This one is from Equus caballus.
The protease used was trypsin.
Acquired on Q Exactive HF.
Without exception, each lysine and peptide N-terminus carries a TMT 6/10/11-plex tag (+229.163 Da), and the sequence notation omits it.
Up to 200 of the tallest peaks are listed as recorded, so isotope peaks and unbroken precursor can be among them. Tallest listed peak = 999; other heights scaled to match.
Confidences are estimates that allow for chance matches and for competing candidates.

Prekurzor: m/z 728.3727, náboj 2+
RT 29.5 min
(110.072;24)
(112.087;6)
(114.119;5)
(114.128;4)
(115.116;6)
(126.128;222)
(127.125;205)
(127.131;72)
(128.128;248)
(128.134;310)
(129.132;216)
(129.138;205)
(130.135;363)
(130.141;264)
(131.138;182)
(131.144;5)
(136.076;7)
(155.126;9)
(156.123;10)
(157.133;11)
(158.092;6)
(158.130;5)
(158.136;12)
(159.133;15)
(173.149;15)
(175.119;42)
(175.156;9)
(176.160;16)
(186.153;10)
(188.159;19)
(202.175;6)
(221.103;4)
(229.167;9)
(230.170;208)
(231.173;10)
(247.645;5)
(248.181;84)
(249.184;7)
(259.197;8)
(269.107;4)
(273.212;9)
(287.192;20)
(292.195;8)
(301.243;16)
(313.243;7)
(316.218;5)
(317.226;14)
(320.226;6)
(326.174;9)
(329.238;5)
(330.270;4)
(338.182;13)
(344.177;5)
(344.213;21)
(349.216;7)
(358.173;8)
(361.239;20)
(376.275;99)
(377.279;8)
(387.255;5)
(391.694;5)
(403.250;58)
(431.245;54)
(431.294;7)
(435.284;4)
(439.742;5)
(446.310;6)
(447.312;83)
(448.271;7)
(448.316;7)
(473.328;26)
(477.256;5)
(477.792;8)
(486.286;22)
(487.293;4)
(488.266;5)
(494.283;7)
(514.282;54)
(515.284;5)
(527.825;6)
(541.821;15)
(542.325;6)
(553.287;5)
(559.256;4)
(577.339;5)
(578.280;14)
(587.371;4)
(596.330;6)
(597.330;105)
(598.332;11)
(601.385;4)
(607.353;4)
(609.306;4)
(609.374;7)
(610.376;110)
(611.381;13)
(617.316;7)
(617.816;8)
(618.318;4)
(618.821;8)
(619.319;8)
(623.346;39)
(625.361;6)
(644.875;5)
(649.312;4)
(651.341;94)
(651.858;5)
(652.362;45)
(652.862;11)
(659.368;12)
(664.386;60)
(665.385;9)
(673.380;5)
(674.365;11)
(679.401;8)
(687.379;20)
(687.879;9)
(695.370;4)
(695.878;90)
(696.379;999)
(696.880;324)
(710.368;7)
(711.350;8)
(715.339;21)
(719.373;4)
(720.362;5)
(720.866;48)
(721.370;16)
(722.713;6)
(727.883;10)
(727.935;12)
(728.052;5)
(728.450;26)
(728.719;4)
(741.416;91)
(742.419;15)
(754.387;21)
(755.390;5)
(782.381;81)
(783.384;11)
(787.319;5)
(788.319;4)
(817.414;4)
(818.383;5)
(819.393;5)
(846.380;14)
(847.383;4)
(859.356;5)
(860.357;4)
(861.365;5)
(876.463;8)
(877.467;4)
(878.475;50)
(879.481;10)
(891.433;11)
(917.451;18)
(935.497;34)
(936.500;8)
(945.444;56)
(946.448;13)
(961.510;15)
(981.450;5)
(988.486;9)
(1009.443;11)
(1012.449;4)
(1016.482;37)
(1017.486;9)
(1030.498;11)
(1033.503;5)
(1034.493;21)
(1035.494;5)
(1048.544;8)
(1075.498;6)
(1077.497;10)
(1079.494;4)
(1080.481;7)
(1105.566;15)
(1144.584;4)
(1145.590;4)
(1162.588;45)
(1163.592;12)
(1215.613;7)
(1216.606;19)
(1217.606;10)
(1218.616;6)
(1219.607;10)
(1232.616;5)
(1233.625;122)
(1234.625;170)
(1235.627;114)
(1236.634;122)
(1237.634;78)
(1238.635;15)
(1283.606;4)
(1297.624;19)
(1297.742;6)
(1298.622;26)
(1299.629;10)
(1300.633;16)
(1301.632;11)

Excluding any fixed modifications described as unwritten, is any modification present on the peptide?
Yes. Mods: oxidation on M4.

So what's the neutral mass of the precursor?
Neutral mass = 2 × (m/z − 1.00728) = 1454.731 Da.

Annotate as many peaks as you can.
376.275  y1
447.312  y2
610.376  y3
741.416  y4
878.475  y5
439.742  y5++
287.192  b1
344.213  b2
431.245  b3
578.280  b4
715.339  b5
358.173  b5++
846.380  b6
1009.443  b7
1080.481  b8
961.510  y6-CH4SO
1048.544  y7-CH4SO
1105.566  y8-CH4SO
514.282  b4-CH4SO
651.341  b5-CH4SO
782.381  b6-CH4SO
945.444  b7-CH4SO
1016.482  b8-CH4SO
259.197  a1
316.218  a2
403.250  a3
818.383  a6
981.450  a7
696.379  p-CH4SO++
719.373  p-H2O++
110.072  imm H
136.076  imm Y
230.170  cleaved tag
126.128  reporter
127.125  reporter
127.131  reporter
128.128  reporter
128.134  reporter
129.132  reporter
129.138  reporter
130.135  reporter
130.141  reporter
131.138  reporter
131.144  reporter
231.173  cleaved tag 13C
377.279  y1 13C
448.316  y2 13C
515.284  b4-CH4SO 13C
611.381  y3 13C
696.880  p-CH4SO++ 13C
742.419  y4 13C
783.384  b6-CH4SO 13C
819.393  a6 13C
847.383  b6 13C
879.481  y5 13C
946.448  b7-CH4SO 13C
1017.486  b8-CH4SO 13C

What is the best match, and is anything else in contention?
GGSM(ox)HMYAK - 0.99

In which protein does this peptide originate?
Pyruvate dehydrogenase E1 component subunit alpha (PDHA1, F6WQM7), residues 157 to 165 (other genes whose proteins hold it: 1).

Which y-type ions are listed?
y1, y2, y3, y4 and y5.